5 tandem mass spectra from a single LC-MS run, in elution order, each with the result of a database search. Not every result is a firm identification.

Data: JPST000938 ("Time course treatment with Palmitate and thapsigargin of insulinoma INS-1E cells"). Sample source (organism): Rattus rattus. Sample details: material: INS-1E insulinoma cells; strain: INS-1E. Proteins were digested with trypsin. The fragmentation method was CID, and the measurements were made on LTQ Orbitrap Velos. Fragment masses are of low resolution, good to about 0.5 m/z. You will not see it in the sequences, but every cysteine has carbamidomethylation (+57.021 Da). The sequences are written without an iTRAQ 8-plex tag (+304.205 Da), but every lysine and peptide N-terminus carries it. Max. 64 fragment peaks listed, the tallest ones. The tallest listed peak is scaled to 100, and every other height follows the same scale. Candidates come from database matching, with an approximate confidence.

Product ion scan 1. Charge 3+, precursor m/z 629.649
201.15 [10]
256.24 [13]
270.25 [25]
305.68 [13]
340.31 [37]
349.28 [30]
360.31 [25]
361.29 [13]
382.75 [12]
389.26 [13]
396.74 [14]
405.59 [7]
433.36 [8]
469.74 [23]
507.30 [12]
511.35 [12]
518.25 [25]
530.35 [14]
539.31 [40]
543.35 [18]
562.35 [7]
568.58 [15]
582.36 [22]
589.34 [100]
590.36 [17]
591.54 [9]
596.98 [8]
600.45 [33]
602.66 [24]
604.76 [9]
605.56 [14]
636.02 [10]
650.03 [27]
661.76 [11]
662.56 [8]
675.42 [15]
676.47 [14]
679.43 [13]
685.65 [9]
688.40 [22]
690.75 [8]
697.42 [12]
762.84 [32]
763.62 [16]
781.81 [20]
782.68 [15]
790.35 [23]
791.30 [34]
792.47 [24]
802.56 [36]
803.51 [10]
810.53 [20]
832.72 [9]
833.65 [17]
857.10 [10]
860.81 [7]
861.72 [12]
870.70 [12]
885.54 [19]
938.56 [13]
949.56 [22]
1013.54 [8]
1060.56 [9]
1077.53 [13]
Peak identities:
ion	m/z
y3+	389.26
y4+	518.25
y5+	589.34
y6+	688.40
y7+	802.56
y8+	949.56
y9+	1077.53
b2++	270.25
b3++	305.68
b4+	697.42
b4++	349.28
b5+	810.53
b5++	405.59
b6+	938.56
b7++	543.35
b8++	600.45
b9++	650.03
b10++	685.65
b13++	857.10
y9-NH3+	1060.56
b4-H2O+	679.43
a2+	511.35
a3+	582.36
b2+ or y9++	539.31
y5+ 13C	590.36
y7+ 13C	803.51
First choice: D[Dehydrated]HASIQM[Oxidation]NVAEVDR [0.85]
Chemical formula: C71[13C]7H127N24[15N]O27S; Bonds covered: 11 of 13; Measured neutral mass: 1885.925 Da; Stretches of unproven order: D1-H2, V12-D13

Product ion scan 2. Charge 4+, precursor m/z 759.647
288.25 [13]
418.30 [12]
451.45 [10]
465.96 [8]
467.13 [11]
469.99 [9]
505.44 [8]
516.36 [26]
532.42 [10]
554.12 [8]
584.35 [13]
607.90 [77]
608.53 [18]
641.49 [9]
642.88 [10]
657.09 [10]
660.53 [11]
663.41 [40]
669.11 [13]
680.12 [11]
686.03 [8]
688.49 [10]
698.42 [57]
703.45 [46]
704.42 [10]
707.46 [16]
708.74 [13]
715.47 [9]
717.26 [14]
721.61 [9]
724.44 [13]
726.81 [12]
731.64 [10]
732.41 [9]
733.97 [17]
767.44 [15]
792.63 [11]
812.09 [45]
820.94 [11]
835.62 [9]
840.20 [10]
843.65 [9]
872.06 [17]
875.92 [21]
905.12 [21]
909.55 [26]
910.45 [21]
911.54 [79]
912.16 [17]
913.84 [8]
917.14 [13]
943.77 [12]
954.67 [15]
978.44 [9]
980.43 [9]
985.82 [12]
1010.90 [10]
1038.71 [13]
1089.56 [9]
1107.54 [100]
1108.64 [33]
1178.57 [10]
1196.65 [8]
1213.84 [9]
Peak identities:
ion	m/z
y2+	288.25
y4+	516.36
y5+	663.41
y9++	607.90
y11++	707.46
y13++	820.94
b1+	418.30
b4+	703.45
b10++	875.92
b11++	911.54
b7++ or y11-H2O++	698.42
b9++ or y13-H2O++	812.09
b4+ 13C	704.42
First choice: IIGDPYKVQQACEM[Dioxidation]VM[Oxidation]DILR [0.90]
Chemical formula: C117[13C]14H219N33[15N]2O40S3; Bonds covered: 9 of 19; Measured neutral mass: 3034.559 Da; Stretches of unproven order: I2-D4, P5-K7, V8-Q9, C12-V15, D17-I18, L19-R20

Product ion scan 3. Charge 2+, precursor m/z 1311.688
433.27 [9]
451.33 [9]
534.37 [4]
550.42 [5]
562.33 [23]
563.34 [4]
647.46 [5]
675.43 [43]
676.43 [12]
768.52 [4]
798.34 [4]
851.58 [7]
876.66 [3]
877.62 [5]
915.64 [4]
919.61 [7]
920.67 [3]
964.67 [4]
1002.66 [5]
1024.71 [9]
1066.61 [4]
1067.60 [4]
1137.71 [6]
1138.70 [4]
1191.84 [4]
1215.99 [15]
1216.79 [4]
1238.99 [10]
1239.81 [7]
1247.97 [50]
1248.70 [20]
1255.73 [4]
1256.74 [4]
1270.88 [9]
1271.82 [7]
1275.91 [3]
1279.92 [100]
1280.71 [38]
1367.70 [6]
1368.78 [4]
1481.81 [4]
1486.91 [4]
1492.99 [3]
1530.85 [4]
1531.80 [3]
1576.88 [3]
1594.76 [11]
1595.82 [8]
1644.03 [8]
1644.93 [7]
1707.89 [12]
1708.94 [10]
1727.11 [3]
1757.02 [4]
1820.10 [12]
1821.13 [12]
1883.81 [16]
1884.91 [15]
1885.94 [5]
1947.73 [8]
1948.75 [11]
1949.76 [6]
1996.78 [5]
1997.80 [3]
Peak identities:
ion	m/z
y1+	451.33
y2+	550.42
y5+	915.64
y8+	1255.73
b1+	433.27
b2+	562.33
b3+	675.43
b5+	919.61
b6+	1066.61
b7+	1137.71
b10+	1481.81
b11+	1594.76
b12+	1707.89
b11-H2O+	1576.88
a2+	534.37
a3+	647.46
b2+ 13C	563.34
b3+ 13C	676.43
b5+ 13C	920.67
b7+ 13C	1138.70
b11+ 13C	1595.82
b12+ 13C	1708.94
First choice: QELPFM[Oxidation]ATENIIM[Dioxidation]AMVK [0.50] or QELPFM[Oxidation]ATENIIMAM[Dioxidation]VK [0.35]
Measured neutral mass: 2621.361 Da

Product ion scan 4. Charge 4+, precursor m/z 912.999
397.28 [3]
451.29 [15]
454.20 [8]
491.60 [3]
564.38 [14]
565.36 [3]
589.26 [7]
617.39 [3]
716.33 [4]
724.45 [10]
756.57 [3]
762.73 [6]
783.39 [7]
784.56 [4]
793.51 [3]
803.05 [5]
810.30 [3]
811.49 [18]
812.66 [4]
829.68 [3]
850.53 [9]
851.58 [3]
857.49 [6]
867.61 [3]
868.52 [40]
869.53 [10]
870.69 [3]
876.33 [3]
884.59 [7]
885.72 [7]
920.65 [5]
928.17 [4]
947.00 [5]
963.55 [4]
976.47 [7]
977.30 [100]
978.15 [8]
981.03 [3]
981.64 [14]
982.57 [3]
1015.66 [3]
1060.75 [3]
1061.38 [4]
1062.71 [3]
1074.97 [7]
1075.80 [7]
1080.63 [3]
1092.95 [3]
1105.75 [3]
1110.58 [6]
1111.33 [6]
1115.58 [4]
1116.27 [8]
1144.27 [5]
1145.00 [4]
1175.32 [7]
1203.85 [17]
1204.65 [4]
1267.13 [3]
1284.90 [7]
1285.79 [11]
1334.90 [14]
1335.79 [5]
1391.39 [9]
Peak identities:
ion	m/z
y1+	451.29
y2+	564.38
y3+	724.45
y4+	811.49
y5+	868.52
y6+	981.64
y7+	1080.63
b16++	920.65
b17++	977.30
b20++	1110.58
b21++	1175.32
b22++	1203.85
b24++	1334.90
b25++	1391.39
y4-H2O+	793.51
y5-H2O+	850.53
y6-H2O+	963.55
y7-H2O+	1062.71
y2+ 13C	565.36
y4+ 13C	812.66
y5-H2O+ 13C	851.58
y5+ 13C	869.53
y6+ 13C	982.57
First choice: TLTGTVIDSGDGVT[Dehydrated]HVIPVAEGYVIGSCIK [0.25] or TLTGTVIDSGD[Dehydrated]GVTHVIPVAEGYVIGSCIK [0.20] or TLTGTVIDS[Dehydrated]GDGVTHVIPVAEGYVIGSCIK [0.10] or TLT[Dehydrated]GTVIDSGDGVTHVIPVAEGYVIGSCIK [0.05]
Measured neutral mass: 3647.967 Da

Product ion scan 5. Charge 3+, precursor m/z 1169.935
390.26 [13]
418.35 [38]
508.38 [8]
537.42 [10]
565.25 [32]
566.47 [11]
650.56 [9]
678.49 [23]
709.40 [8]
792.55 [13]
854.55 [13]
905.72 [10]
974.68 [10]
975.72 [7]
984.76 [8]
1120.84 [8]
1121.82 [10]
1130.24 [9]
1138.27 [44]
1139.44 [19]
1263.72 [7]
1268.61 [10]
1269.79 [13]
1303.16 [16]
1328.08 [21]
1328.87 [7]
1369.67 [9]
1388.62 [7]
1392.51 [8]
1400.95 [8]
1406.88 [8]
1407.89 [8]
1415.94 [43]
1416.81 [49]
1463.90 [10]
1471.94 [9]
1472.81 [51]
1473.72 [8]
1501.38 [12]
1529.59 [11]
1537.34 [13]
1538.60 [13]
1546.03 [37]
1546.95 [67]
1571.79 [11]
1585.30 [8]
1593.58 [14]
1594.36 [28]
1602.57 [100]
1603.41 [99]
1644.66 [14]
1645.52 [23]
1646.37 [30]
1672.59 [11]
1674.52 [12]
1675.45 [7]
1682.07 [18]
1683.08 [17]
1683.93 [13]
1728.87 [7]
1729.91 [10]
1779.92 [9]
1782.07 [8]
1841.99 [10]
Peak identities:
ion	m/z
y2+	508.38
y4+	854.55
y11+	1779.92
y15++	1120.84
y21++	1415.94
y23++	1546.03
b1+	418.35
b3+	678.49
b5+	792.55
b6+	905.72
b9+	1268.61
b10+	1369.67
b13+	1728.87
b20++	1328.08
b23++	1529.59
y3-NH3+	709.40
b7-H2O+	974.68
a1+	390.26
a2+	537.42
a3+	650.56
b7-H2O+ 13C	975.72
First choice: LFIGGLSFETTEESLRNYYEQW[Dioxidation]GK [0.90]
Chemical formula: C146[13C]14H239N37[15N]2O49; Bonds covered: 10 of 23; Measured neutral mass: 3506.783 Da; Stretches of unproven order: F2-I3, S7-E9, T11-E13, S14-E20, Q21-W22